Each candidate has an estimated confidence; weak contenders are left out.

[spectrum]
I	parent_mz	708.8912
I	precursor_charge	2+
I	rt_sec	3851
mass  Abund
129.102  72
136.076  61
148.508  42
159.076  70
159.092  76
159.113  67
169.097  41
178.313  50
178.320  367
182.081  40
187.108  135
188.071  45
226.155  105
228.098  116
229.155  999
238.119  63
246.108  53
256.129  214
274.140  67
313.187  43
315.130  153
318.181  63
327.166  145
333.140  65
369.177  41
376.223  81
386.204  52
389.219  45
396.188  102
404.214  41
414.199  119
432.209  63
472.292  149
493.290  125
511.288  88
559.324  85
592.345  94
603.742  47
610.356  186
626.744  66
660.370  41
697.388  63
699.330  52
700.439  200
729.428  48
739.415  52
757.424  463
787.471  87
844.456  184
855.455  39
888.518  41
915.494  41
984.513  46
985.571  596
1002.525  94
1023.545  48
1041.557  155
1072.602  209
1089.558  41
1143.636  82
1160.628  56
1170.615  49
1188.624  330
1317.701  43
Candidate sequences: {"VSSASPTSPKVFPL": "near certain"}
Chemical formula: C65H105N15O20
Monoisotopic mass: 1415.7660 Da
Bond coverage: 10 of 13
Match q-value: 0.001
From protein: Immunoglobulin alpha-2 heavy chain (P0DOX2)
Protein's organism: Homo sapiens
Neutral mass: 1415.768 Da
Termini: one end was not made by the enzyme
Stretches of unproven order: P9-V11, P13-L14
Ions assigned:
* 159.076 = int SA
* 159.113 = a2
* 169.097 = b2-H2O
* 187.108 = b2
* 226.155 = int PK
* 228.098 = int SSA-H2O
* 229.155 = y2
* 246.108 = int SSA
* 256.129 = b3-H2O
* 274.140 = b3
* 313.187 = int SPK
* 327.166 = b4-H2O
* 333.140 = int SSAS
* 376.223 = y3
* 404.214 = a5
* 414.199 = b5-H2O
* 432.209 = b5
* 472.292 = int PKVF
* 493.290 = y9(2+)
* 511.288 = int PTSPK
* 610.356 = int PTSPKV
* 699.330 = b8-H2O
* 700.439 = y6
* 787.471 = y7
* 888.518 = y8
* 985.571 = y9
* 1023.545 = b11-H2O
* 1041.557 = b11
* 1072.602 = y10
* 1143.636 = y11
* 1160.628 = a12
* 1170.615 = b12-H2O
* 1188.624 = b12
* 1317.701 = y13

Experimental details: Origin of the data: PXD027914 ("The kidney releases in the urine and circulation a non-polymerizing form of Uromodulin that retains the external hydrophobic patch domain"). The sample was obtained from Homo sapiens. Sample details: method: Orbitrap Fusion Lumos, chymotrypsin digest, EThcD. Peptides were generated by digestion with chymotrypsin. Fragmentation was done with HCD.